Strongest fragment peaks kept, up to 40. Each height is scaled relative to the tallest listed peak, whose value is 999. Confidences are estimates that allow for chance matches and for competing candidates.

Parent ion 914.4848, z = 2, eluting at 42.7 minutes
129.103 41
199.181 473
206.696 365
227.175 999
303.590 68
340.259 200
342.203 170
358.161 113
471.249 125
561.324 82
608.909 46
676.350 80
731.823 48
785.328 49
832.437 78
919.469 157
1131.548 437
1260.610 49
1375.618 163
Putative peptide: LLILDEPDSGVDVDSLK (confidence 99%)
Monoisotopic mass: 1826.9513 Da
Error: +2.0 ppm
Share of listed intensity explained: 80%
Cleavages seen: 8 of 16
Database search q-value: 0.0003
Source protein: Fe-S cluster assembly ATPase SufC (sufC, A0A5C0XRP1)
Taxon: Pyrococcus furiosus
Residues whose order the peaks leave open: D5-E6, P7-D8, G10-V11, V13-K17
Identified fragments: 129.103 is y1-H2O, 199.181 is a2, 227.175 is b2, 340.259 is b3, 342.203 is internal-ILD, 358.161 is internal-LDE, 561.324 is y5, 676.350 is y6, 832.437 is y8, 919.469 is y9, 1131.548 is y11, 1375.618 is y13

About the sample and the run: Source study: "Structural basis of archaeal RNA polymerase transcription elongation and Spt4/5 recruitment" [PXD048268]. The specimen is from Pyrococcus furiosus. His-tag pulldown on MagneHis beads from lysed cells, acetone precipitation, SDS-PAGE with 23 gel slices, in-gel trypsin digestion, C18 nanoLC, Q Exactive HF DDA Top30; Mascot-merged results per lane. Experimental condition: strain: HisOnly; material: His-tag affinity eluate from cell lysate; genotype: plasmid expressing 6xHis-tag only; treatment: pulldown bait: His-tag only (control); time: 12 hours growth; medium: half-strength SME with yeast extract, peptone, pyruvate; setting: 95 °C, anaerobic. Peptides were generated by digestion with trypsin. Tandem mass spectra were obtained on Q Exactive HF.